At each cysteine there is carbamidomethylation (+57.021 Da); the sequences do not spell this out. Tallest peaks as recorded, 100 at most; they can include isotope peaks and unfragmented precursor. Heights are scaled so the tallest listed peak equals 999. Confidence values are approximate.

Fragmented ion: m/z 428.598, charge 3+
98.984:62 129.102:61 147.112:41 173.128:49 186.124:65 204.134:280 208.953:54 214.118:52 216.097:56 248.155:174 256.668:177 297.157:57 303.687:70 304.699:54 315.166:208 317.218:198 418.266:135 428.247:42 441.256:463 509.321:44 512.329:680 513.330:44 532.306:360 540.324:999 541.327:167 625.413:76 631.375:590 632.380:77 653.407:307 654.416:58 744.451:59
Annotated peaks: 540.324 is b5, 512.329 is a5, 631.375 is y6, 441.256 is b4, 532.306 is y5, 653.407 is b6, 204.134 is y2, 315.166 is int(VNT), 317.218 is y3, 541.327 is b5 isotope, 418.266 is y4, 632.380 is y6 isotope, 625.413 is a6, 186.124 is y2-H2O, 129.102 is y1-H2O, 654.416 is b6 isotope, 297.157 is int(VNT-H2O), 216.097 is int(NT), 214.118 is int(NV), 513.330 is a5 isotope, 428.247 is int(LVNT), 147.112 is y1
Assignment: GRLNVLVNTLGK
How sure: secure
Modified residues: none; Elemental formula: C56H102N18O16; Theoretical neutral mass: 1282.7721 Da; Intensity explained: 87%; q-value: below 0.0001; Precursor neutral mass: 1282.772 Da; Residues the ladder does not order: G1-N4

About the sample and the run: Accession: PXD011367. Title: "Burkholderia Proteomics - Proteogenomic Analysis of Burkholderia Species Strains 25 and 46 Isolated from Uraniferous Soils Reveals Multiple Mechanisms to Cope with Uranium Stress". Sampled organism(s): Burkholderia sp. H5.7(2011). Sample details: strain: SRS-46; genome: SAMN08567954; material: cells; treatment: untreated (no uranium); dose: 0 µM uranium; time: 1 day; medium: 4 M medium with 0.04% yeast extract. Proteins were proteolysed with trypsin. Instrument | Q Exactive.